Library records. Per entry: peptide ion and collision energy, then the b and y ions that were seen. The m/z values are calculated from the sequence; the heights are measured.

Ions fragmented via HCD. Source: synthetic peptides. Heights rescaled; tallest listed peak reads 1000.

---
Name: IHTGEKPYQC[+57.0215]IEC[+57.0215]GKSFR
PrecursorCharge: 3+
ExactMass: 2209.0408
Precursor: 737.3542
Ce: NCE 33
mzs: [251.150, 980.456, 883.409, 1544.698, 754.366, 1156.524, 772.853, 836.900, 996.493, 929.932, 175.119, 594.336, 352.198, 409.219, 1284.582, 1447.646, 607.785]
intensities: [1000, 660, 547, 509, 415, 358, 340, 245, 245, 208, 170, 151, 132, 132, 132, 76, 57]
ion: ["b2", "y16^2", "y7", "y12", "y6", "y9", "y12^2", "y13^2", "y8", "y15^2", "y1", "y5", "b3", "y3", "y10", "y11", "b10^2"]

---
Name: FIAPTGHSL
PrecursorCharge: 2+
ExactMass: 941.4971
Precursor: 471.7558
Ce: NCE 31
mzs: [682.352, 611.315, 261.160, 306.161, 514.262, 356.193, 413.214, 110.071, 132.102, 219.134, 332.197, 341.680, 795.436]
intensities: [1000, 770, 640, 410, 200, 160, 150, 90, 70, 50, 50, 50, 30]
ion: ["y7", "y6", "b2", "y6^2", "y5", "y3", "y4", "immonium H", "y1", "y2", "b3", "y7^2", "y8"]

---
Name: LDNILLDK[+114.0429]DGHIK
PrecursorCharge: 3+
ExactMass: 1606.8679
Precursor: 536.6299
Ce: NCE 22
mzs: [690.386, 747.899, 576.822, 229.118, 633.364, 520.280, 343.161, 456.245, 463.738, 926.469, 569.329, 406.225, 1039.578, 147.113, 454.277, 674.846, 811.442, 1152.637, 260.197]
intensities: [1000, 950, 670, 290, 240, 220, 190, 120, 100, 100, 90, 80, 50, 40, 40, 40, 40, 40, 30]
ion: ["y11^2", "y12^2", "y9^2", "b2", "y10^2", "y8^2", "b3", "b4", "y7^2", "y7", "b5", "y6^2", "b8", "y1", "y4", "b11^2", "y6", "y9", "y2"]

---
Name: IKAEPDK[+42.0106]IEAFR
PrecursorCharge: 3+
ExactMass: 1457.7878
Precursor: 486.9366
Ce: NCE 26
mzs: [522.267, 635.351, 824.451, 393.224, 412.729, 509.272, 442.266, 673.359, 175.119, 937.535, 322.187, 242.186, 318.179, 403.232, 469.271, 654.346, 805.457, 1017.536]
intensities: [1000, 400, 370, 280, 260, 240, 140, 100, 90, 70, 60, 40, 40, 40, 40, 40, 40, 30]
ion: ["y4", "y5", "b7", "y3", "b7^2", "y8^2", "b4", "y11^2", "y1", "b8", "y2", "b2", "y5^2", "y6^2", "b8^2", "b6", "y6", "y8"]

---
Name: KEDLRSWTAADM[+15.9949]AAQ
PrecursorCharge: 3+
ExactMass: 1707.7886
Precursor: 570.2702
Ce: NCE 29
mzs: [147.076, 637.312, 710.830, 746.348, 218.114, 781.867, 579.799, 544.280, 373.172, 508.762, 1087.553, 1158.590, 1273.617, 289.151, 1016.516, 915.468]
intensities: [1000, 520, 510, 440, 230, 170, 100, 90, 40, 30, 30, 30, 30, 20, 20, 10]
ion: ["y1", "b11^2", "b12^2", "b13^2", "y2", "b14^2", "b10^2", "b9^2", "b3", "b8^2", "b9", "b10", "b11", "y3", "b8", "b7"]